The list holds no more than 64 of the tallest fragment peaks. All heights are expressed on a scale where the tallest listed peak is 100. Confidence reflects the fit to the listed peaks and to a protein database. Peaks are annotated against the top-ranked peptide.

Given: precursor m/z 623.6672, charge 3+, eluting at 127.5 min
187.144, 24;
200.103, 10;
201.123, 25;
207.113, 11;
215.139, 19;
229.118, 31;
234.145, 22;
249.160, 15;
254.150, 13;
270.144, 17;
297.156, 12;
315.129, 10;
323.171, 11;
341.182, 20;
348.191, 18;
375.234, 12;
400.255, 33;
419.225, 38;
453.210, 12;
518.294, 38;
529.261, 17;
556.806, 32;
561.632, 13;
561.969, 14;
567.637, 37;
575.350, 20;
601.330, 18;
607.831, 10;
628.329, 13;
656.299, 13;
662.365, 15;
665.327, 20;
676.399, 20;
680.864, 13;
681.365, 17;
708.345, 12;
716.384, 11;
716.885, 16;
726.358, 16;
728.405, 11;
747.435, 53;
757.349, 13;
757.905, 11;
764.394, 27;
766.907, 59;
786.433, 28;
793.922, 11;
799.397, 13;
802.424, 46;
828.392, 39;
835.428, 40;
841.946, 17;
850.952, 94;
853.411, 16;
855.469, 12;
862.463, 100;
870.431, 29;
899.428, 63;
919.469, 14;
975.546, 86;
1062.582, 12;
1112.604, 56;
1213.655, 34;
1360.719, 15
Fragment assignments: 201.123: internal TV, 229.118: internal LD, 270.144: internal PAT, 341.182: internal APAT, 375.234: y3, 556.806: y10++, 567.637: y16+++, 575.350: y5, 676.399: y6, 680.864: y12++, 681.365: y12++ 13C, 716.384: y13++, 716.885: y13++ 13C, 747.435: y7, 757.905: y14-H2O++, 766.907: y14++, 802.424: y15++, 841.946: y16-H2O++, 850.952: y16++, 862.463: y8, 975.546: y9, 1112.604: y10, 1213.655: y11, 1360.719: y12
Candidate: PAPATAFTHLDATTVLSR
ID confidence: secure
Molecular formula: C83H133N23O26; Theoretical neutral mass: 1867.9792 Da; Error: +0.3 ppm; Matched intensity: 52%; Protein: ATP synthase subunit beta 2 (atpD2, Q8KAC9); Position in protein: 309-326; Taxon: Chlorobaculum tepidum; Measured neutral mass: 1867.980 Da

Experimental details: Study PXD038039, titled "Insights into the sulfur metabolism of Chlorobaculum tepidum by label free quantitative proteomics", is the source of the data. Sample source (organism): Chlorobaculum tepidum TLS. The sample: material: whole cell lysate; time: 40 hours post incubation. The protein sample was treated with trypsin for digestion. How were the ions fragmented? By HCD.